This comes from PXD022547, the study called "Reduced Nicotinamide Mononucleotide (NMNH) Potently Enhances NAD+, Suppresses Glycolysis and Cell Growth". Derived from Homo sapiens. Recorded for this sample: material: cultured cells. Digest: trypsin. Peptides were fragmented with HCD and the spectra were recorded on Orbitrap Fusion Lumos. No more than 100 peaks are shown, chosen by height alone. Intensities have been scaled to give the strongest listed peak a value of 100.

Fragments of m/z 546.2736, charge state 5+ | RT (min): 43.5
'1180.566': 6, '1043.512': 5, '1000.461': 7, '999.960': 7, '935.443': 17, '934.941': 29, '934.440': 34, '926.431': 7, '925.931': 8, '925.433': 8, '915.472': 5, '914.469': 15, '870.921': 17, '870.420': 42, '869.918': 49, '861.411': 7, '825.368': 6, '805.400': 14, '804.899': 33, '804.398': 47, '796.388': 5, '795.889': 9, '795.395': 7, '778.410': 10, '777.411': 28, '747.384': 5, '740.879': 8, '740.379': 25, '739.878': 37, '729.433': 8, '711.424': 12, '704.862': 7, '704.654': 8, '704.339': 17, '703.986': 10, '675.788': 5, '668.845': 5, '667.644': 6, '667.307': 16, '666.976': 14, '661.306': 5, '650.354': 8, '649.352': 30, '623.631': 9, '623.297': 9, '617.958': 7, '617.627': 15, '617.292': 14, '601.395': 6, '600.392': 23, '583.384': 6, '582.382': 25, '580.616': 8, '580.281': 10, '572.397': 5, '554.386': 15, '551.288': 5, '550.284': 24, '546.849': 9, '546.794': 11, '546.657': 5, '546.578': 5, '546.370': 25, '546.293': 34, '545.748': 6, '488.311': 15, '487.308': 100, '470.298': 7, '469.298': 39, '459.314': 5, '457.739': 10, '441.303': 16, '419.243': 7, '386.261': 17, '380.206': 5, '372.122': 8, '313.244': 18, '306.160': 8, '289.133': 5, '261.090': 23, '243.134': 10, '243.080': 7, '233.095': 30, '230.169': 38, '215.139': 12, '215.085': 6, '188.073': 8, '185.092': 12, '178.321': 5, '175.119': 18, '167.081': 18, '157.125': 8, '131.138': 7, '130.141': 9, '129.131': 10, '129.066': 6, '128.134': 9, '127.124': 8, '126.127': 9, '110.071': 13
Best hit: EK[+229.1629]LEMEMEAARHEHQVMLMR [very strong]
PTMs: a TMT 6/10/11-plex tag on K2
Chemical formula: C111[13C]4H192N33[15N]O34S4
Calculated mass: 2726.3328 Da
Error: -0.4 ppm
Cleavages seen: 17 of 19
Source protein: Non-POU domain-containing octamer-binding protein (NONO, Q15233)
Order taken from the database: E1-K2
Labelled peaks:
175.12: y1
306.16: y2
419.24: y3
550.28: y4
649.35: y5
777.41: y6
914.47: y7
457.74: y7++
1043.51: y8
1180.57: y9
668.85: y10++
739.88: y12++
804.40: y13++
869.92: y14++
580.28: y14+++
934.44: y15++
623.30: y15+++
999.96: y16++
666.98: y16+++
487.31: b2
600.39: b3
729.43: b4
289.13: y2-NH3
795.40: y13-H2O++
795.89: y13-NH3++
861.41: y14-NH3++
925.43: y15-H2O++
469.30: b2-H2O
582.38: b3-H2O
711.42: b4-H2O
459.31: a2
572.40: a3
215.14: internal-LE-CO
233.10: internal-EM-CO
243.08: internal-EM-H2O
243.13: internal-LE
261.09: internal-EM
110.07: immonium H
230.17: tag ion
126.13: reporter
127.12: reporter
128.13: reporter
129.13: reporter
130.14: reporter
131.14: reporter
470.30: b2-H2O M+1
488.31: b2 M+1
551.29: y4 M+1
580.62: y14+++ M+1
583.38: b3-H2O M+1
601.40: b3 M+1
623.63: y15+++ M+1
650.35: y5 M+1
667.31: y16+++ M+1
667.64: y16+++ M+2
740.38: y12++ M+1
740.88: y12++ M+2
778.41: y6 M+1
796.39: y13-NH3++ M+1
804.90: y13++ M+1
805.40: y13++ M+2
870.42: y14++ M+1
870.92: y14++ M+2
915.47: y7 M+1
925.93: y15-H2O++ M+1
926.43: y15-H2O++ M+2
934.94: y15++ M+1
935.44: y15++ M+2
1000.46: y16++ M+1